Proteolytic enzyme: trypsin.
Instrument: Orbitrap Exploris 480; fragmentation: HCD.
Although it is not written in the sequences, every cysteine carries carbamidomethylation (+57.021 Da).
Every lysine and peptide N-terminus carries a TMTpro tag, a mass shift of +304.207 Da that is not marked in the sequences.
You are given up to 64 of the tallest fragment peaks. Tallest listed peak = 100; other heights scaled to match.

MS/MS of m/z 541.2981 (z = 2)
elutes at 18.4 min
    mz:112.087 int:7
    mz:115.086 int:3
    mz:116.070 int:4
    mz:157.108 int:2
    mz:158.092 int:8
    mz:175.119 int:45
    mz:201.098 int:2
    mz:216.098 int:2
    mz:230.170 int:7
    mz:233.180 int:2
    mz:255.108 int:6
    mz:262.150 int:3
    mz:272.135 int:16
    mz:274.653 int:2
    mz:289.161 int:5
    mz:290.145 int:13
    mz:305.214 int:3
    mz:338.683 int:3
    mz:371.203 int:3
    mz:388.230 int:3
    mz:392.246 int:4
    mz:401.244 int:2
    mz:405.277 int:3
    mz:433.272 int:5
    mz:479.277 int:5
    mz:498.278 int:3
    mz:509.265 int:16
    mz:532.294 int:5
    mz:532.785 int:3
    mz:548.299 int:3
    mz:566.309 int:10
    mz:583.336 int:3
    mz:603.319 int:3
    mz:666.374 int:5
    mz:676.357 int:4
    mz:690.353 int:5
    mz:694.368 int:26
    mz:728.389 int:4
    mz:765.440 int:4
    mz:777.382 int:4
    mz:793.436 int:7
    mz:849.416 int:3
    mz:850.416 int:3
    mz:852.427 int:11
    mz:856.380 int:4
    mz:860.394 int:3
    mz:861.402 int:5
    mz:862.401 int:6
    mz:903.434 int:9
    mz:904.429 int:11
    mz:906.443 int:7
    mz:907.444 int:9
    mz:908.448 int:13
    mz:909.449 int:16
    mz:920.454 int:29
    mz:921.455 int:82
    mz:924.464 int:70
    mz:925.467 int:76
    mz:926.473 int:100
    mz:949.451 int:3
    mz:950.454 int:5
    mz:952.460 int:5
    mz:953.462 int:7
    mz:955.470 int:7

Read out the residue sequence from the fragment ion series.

Precursor m/z 541.2981, charge 2+, neutral mass 1080.582 Da.

Start at 19.018 (water plus a proton) and follow the y series from the C-terminus:
y1 175.119: +156.101 = R
y2 289.161: +114.042 = N
y3 388.230: +99.069 = V
y5 603.319: +215.089 = a gap consistent with N + T, or Q + S
y6 690.353: +87.034 = S
Spacing between the final y ion and MH+: 391.24 = S with the terminal +304.21

With a proton (1.007) as the starting point, the b ladder from the N-terminus reads:
b1 392.246: +391.239 = S with the terminal +304.21
b2 479.277: +87.031 = S
b3 566.309: +87.032 = S
b4 694.368: +128.059 = Q
b5 793.436: +99.068 = V
What remains between the final b ion and the whole peptide (MH+, less water)? 270.14 = a gap consistent with N + R

We match the spectrum to SSSQVNR, calculated mass 1080.585 Da.

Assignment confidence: 0.99
Annotated peaks:
immonium R-NH3: 112.087
y_1-H2O: 157.108
y_1-NH3: 158.092
y_1: 175.119
y_2-NH3: 272.135
y_2: 289.161
intact tag: 305.214
y_3-NH3: 371.203
y_3: 388.230
b_1: 392.246
b_2: 479.277
y_4-H2O: 498.278
precursor-H2O 2+: 532.294
precursor-NH3 2+: 532.785
b_3-H2O: 548.299
b_3: 566.309
y_5: 603.319
a_4: 666.374
b_4-H2O: 676.357
y_6: 690.353
b_4: 694.368
a_5: 765.440
b_5: 793.436